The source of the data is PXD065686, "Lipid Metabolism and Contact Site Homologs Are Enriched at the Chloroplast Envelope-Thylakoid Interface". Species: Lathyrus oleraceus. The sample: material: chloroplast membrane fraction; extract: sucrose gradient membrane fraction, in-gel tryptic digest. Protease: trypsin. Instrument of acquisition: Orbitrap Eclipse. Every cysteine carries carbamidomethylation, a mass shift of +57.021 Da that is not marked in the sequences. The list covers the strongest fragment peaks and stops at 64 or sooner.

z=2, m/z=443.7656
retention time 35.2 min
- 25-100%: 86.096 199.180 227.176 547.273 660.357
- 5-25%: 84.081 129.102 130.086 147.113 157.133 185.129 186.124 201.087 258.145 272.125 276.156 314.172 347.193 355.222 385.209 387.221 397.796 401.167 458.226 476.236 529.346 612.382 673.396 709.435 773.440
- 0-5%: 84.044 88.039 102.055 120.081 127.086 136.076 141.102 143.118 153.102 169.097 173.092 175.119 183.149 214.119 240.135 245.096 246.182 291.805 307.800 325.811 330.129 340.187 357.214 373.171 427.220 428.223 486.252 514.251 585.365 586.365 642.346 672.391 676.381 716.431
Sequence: LLIAEAEK
Posterior probability: 0.99
Modifications: none
Elemental formula: C40H71N9O13
Precursor error: -0.5 ppm
Source protein: Nuclease associated modular domain-containing protein (KIW84_030010, A0A9D4XM27)
Residues: 375-382
Species: Pisum sativum
Order not shown by the fragments: none
Peak assignments: 147.113 is y1; 276.156 is y2; 347.193 is y3; 476.236 is y4; 547.273 is y5; 660.357 is y6; 773.440 is y7; 387.221 is y7(2+); 227.176 is b2; 129.102 is y1-H2O; 130.086 is y1-NH3; 258.145 is y2-H2O; 458.226 is y4-H2O; 642.346 is y6-H2O; 199.180 is a2; 157.133 is internal IA-CO; 173.092 is internal AE-CO; 185.129 is internal IA; 201.087 is internal AE; 272.125 is internal AEA; 314.172 is internal IAE; 330.129 is internal EAE; 385.209 is internal IAEA; 401.167 is internal AEAE; 84.044 is Imm-E-H2O; 84.081 is Imm-K-NH3; 86.096 is Imm-L/I; 102.055 is Imm-E